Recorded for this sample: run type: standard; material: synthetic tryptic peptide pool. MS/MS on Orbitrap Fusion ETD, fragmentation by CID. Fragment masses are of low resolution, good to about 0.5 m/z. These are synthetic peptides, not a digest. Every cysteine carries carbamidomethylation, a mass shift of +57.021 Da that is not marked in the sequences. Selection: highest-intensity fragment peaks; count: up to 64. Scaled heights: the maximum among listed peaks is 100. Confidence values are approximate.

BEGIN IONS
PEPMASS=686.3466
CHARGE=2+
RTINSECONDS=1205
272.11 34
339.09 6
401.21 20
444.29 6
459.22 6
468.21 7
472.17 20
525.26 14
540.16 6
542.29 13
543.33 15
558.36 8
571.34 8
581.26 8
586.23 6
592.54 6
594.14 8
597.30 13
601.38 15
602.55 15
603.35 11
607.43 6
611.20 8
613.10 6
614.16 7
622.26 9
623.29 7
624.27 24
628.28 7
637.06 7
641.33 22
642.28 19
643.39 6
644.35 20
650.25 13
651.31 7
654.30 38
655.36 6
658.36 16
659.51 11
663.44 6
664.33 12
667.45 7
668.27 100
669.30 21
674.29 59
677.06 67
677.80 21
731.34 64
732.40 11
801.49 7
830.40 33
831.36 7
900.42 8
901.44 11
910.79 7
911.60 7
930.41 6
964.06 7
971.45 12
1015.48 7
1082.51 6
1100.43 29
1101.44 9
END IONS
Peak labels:
m/z 272.11: y2
m/z 401.21: y3
m/z 472.17: y4
m/z 543.33: y5
m/z 644.35: y6
m/z 731.34: y7
m/z 830.40: y8
m/z 901.44: y9
m/z 1015.48: y10
m/z 601.38: y12 2+
m/z 542.29: b6
m/z 641.33: b7
m/z 900.42: b10
m/z 971.45: b11
m/z 1100.43: b12
m/z 339.09: b4-H2O
m/z 624.27: b7-NH3
m/z 1082.51: b12-H2O
m/z 525.26: b6-NH3 or y5-H2O
m/z 677.06: prec-H2O 2+
m/z 732.40: y7 iso1
m/z 831.36: y8 iso1
m/z 1101.44: b12 iso1
Suggested sequence: VAADNAVSTAAEPR - 0.99
Modifications: none; Calculated monoisotopic mass: 1370.6790 Da; Mass error: -0.3 ppm; Intensity explained: 46%; Backbone bonds with an ion: 10 of 13; Termini: one end was not made by the enzyme; Residues the ladder does not order: V1-A2, A3-D4, P13-R14